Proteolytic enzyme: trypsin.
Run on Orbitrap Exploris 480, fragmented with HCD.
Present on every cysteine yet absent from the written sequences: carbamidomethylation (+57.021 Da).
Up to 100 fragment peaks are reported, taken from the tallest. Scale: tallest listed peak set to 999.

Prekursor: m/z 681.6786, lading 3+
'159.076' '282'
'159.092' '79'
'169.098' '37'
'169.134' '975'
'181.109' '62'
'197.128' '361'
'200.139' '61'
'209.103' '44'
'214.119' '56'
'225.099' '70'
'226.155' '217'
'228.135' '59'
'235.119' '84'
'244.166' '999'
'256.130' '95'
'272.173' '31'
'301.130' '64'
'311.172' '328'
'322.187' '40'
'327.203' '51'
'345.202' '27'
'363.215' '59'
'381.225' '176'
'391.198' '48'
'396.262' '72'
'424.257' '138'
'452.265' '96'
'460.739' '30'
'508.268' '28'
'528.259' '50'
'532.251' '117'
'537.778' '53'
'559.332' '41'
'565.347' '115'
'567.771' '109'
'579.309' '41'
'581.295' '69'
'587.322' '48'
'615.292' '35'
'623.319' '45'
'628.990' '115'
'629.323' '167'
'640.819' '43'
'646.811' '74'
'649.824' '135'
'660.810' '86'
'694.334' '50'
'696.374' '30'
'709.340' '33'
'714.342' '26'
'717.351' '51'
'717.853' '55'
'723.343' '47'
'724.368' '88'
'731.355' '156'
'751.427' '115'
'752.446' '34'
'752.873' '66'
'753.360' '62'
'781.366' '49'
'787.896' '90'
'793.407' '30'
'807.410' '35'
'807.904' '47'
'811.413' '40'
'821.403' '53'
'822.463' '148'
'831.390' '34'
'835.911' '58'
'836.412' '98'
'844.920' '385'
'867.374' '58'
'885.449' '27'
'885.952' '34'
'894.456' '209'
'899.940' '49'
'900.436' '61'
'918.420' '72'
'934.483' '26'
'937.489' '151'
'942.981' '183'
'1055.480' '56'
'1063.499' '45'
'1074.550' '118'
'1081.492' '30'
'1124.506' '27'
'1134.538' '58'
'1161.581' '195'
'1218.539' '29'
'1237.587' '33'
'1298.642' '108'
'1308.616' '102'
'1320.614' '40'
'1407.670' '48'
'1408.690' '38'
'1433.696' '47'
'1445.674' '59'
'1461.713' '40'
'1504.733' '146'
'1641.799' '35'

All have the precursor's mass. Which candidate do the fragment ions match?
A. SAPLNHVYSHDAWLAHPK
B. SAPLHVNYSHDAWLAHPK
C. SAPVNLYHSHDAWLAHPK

Answer: C

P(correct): 99%
Labelled peaks: {"244.166": "y2", "381.225": "y3", "452.265": "y4", "565.347": "y5", "751.427": "y6", "822.463": "y7", "937.489": "y8", "1074.550": "y9", "537.778": "y9(2+)", "1161.581": "y10", "581.295": "y10(2+)", "1298.642": "y11", "649.824": "y11(2+)", "1461.713": "y12", "731.355": "y12(2+)", "787.896": "y13(2+)", "844.920": "y14(2+)", "894.456": "y15(2+)", "942.981": "y16(2+)", "628.990": "y16(3+)", "159.076": "b2", "256.130": "b3", "646.811": "b12(2+)", "900.436": "b16(2+)", "226.155": "y2-H2O", "363.215": "y3-H2O", "460.739": "y8-NH3(2+)", "640.819": "y11-H2O(2+)", "835.911": "y14-H2O(2+)", "836.412": "y14-NH3(2+)", "885.449": "y15-H2O(2+)", "228.135": "a3", "169.098": "internal-AP", "169.134": "internal-PV-CO", "181.109": "internal-AH-CO", "197.128": "internal-PV", "209.103": "internal-AH", "214.119": "internal-VN", "225.099": "internal-HS", "235.119": "internal-HP", "301.130": "internal-YH", "311.172": "internal-PVN", "322.187": "internal-LAH", "327.203": "internal-VNL", "391.198": "internal-NLY", "424.257": "internal-PVNL", "508.268": "internal-WLAH", "528.259": "internal-NLYH", "587.322": "internal-PVNLY", "159.092": "Imm-W", "629.323": "y16(3+) iso1", "885.952": "y15-H2O(2+) iso1"}